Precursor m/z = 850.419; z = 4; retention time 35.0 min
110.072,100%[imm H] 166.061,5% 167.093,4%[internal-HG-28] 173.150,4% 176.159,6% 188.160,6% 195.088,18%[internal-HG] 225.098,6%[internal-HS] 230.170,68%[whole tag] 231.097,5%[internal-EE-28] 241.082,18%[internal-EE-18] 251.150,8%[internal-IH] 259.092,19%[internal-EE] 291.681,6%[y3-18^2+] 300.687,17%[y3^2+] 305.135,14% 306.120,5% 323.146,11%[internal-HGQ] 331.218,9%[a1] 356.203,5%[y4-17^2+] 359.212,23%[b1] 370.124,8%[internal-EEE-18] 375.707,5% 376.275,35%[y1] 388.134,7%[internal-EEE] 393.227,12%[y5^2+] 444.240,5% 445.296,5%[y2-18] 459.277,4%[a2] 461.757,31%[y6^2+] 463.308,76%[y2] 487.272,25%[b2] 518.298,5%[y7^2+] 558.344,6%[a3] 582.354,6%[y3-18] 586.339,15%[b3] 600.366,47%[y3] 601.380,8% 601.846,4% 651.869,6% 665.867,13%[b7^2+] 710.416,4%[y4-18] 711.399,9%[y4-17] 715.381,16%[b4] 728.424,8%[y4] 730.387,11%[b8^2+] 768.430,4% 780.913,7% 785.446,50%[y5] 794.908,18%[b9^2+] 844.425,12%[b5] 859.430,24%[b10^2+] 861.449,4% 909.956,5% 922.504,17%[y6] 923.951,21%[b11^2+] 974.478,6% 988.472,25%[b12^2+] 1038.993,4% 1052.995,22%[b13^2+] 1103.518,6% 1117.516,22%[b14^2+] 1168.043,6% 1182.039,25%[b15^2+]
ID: [TMT6plex]-EQVEEK[TMT6plex]EEEEEEEEEIHGQHSK[TMT6plex] at M+1 (99%)
Modifications: a TMT 6/10/11-plex tag on the N-terminus, a TMT 6/10/11-plex tag on K6 and a TMT 6/10/11-plex tag on K22 | Monoisotopic mass: 3396.6414 Da | Intensity explained: 89% | Stretches of unproven order: K6-E7

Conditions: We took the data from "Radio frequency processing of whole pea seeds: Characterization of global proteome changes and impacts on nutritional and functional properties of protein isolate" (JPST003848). Organism: Lathyrus oleraceus subsp. oleraceus. Sample conditions: material: seed protein isolate. Proteolysis was carried out with trypsin. Fragment spectra were generated by HCD and measured on Q Exactive.